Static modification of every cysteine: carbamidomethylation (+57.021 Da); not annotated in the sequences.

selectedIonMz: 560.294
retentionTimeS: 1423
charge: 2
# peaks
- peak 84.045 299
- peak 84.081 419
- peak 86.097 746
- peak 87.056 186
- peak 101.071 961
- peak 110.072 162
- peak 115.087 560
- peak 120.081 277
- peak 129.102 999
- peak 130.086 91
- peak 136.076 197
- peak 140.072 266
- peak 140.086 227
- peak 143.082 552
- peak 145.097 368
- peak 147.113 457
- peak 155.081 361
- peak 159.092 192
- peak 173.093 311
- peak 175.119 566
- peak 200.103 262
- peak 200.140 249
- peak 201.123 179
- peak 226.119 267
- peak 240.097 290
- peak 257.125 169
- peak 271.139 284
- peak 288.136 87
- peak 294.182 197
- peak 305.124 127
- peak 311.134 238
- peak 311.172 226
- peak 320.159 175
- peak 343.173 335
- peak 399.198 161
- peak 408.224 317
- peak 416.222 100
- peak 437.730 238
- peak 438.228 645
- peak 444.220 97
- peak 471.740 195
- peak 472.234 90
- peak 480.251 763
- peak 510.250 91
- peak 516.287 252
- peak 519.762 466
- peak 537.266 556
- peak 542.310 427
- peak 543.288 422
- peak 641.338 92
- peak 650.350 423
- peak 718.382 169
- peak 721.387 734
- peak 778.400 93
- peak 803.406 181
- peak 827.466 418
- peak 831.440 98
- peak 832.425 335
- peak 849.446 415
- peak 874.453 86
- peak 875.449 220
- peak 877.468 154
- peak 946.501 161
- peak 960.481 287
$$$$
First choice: AAQQALENFK
Match confidence: firm
Lower-ranked matches: -
PTMs: none
Explained intensity: 51%
Cleavages seen: 8 of 9
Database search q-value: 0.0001
Source protein: Uncharacterized protein (PSYICH_LOCUS11277, A0A9P0D297)
Location: 173-182
Residues whose order the peaks leave open: none
Explained peaks:
84.045  Imm-E-H2O
84.081  Imm-K-NH3
86.097  Imm-L/I
87.056  Imm-N
101.071  Imm-Q
115.087  a_2+
120.081  Imm-F
129.102  y_1-H2O+
130.086  y_1-NH3+
143.082  b_2+
147.113  y_1+
271.139  b_3+
294.182  y_2+
399.198  b_4+
408.224  y_3+
416.222  y_7-H2O++
480.251  y_8-H2O++
537.266  y_4+
650.350  y_5+
721.387  y_6+
831.440  y_7-H2O+
832.425  y_7-NH3+
849.446  y_7+
960.481  y_8-NH3+

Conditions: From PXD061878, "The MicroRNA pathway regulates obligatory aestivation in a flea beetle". Organism(s): Psylliodes chrysocephalus. Sample details: material: whole body, adult females (pool of 4). The proteins were cleaved with trypsin. Acquired on Q Exactive with HCD.